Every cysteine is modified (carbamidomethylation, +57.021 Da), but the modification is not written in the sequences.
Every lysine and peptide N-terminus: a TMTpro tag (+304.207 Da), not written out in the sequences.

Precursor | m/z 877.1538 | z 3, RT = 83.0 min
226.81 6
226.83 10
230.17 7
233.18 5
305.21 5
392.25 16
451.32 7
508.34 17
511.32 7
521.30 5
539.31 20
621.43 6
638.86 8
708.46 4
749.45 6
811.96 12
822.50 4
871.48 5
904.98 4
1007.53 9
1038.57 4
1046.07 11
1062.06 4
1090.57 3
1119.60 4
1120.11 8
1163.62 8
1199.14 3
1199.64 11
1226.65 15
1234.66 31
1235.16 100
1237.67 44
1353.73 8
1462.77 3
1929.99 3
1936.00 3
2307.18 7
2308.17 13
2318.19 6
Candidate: SFPIEELRPFASENSLGK
Confidence: 99%
Theoretical neutral mass: 2628.4408 Da | Backbone bonds with an ion: 11 of 17 | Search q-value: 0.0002
Peak assignments:
| m/z | ion |
|---|---|
| 451.32 | y1+ |
| 508.34 | y2+ |
| 621.43 | y3+ |
| 708.46 | y4+ |
| 822.50 | y5+ |
| 1038.57 | y7+ |
| 1353.73 | y10+ |
| 811.96 | y12++ |
| 1046.07 | y16++ |
| 1119.60 | y17++ |
| 392.25 | b1+ |
| 539.31 | b2+ |
| 749.45 | b4+ |
| 1007.53 | b6+ |
| 638.86 | b8++ |
| 521.30 | b2-H2O+ |
| 511.32 | a2+ |
| 871.48 | prec-NH3+++ |
| 305.21 | tag ion |
| 1120.11 | y17++ iso1 |

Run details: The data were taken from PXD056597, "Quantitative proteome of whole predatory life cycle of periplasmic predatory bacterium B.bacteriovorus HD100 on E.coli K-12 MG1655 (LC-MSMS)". In terms of species, the sample is from Bdellovibrio bacteriovorus HD100. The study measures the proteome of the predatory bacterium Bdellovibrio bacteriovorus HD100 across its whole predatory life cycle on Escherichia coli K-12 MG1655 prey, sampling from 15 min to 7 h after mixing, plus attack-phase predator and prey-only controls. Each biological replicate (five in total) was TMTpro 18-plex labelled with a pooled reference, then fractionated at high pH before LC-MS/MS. Conditions of this sample: strain: HD100 and K-12 MG1655; material: cell pellet; genotype: wild type; medium: Ca/HEPES buffer. The proteins had been digested by trypsin. Mass spectrometer: Orbitrap Fusion Lumos.